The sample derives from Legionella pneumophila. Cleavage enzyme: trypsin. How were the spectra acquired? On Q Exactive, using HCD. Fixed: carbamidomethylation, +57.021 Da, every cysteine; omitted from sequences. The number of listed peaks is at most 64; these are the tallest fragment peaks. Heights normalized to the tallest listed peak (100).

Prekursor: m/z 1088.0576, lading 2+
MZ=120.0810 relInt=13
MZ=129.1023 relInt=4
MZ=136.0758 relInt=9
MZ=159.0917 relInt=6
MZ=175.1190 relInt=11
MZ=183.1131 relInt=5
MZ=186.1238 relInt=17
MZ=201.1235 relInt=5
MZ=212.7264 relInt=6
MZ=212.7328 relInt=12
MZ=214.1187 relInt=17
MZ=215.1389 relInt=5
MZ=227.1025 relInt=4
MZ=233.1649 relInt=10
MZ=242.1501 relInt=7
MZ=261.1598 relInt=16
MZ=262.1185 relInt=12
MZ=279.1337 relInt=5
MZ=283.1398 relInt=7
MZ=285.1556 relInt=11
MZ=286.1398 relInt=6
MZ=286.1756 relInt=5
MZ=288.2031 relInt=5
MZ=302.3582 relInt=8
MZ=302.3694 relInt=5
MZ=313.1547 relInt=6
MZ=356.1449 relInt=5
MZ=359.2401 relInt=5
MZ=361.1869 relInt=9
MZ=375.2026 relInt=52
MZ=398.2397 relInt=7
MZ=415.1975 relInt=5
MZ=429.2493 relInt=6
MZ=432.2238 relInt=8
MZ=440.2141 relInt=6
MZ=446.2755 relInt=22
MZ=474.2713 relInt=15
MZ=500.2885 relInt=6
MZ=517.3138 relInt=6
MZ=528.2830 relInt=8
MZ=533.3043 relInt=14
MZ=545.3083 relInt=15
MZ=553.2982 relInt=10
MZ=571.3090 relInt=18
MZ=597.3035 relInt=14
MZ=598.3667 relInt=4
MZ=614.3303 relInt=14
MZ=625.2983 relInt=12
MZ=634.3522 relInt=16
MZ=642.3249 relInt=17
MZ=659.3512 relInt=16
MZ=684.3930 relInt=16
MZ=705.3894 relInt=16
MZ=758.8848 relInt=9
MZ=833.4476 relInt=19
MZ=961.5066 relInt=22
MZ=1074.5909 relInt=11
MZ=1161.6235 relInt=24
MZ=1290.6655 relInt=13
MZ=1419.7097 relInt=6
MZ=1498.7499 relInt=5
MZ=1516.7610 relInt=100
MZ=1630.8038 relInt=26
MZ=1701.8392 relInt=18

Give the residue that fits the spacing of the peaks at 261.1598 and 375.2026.
The gap comes to 114.0428. The residue that fits is asparagine (N), residue mass 114.0429.

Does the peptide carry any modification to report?
No, none.

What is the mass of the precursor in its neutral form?
(m/z − 1.00728) × 2 = 2174.101 Da.

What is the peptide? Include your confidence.
* LFNVANPEESLQQATSSALR (firm)

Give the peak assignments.
120.0810 (immonium F); 175.1190 (y1); 183.1131 (internal-SL-18); 186.1238 (internal-NV-28); 201.1235 (internal-SL); 214.1187 (internal-NV); 227.1025 (internal-PE); 233.1649 (a2); 242.1501 (internal-LQ); 261.1598 (b2); 262.1185 (internal-FN); 283.1398 (internal-ANP); 285.1556 (internal-NVA); 288.2031 (y2); 356.1449 (internal-PEE); 359.2401 (y3); 361.1869 (internal-FNV); 375.2026 (b3); 429.2493 (y4-17); 432.2238 (internal-FNVA); 446.2755 (y4); 474.2713 (b4); 517.3138 (a5); 528.2830 (b5-17); 533.3043 (y5); 545.3083 (b5); 634.3522 (y6); 642.3249 (b6-17); 659.3512 (b6); 705.3894 (y7); 758.8848 (y14^2); 833.4476 (y8); 961.5066 (y9); 1074.5909 (y10); 1161.6235 (y11); 1290.6655 (y12); 1419.7097 (y13); 1498.7499 (y14-18); 1516.7610 (y14); 1630.8038 (y15); 1701.8392 (y16)

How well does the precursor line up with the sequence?
The calculated m/z equals 1088.0557; accordingly, the error equals +1.8 ppm.

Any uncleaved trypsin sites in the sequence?
None were missed.

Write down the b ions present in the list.
b2, b3, b4, b5 and b6.

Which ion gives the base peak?
For m/z 1516.7610, the assignment is y14: the last 14 residues (PEESLQQATSSALR), charge 1+.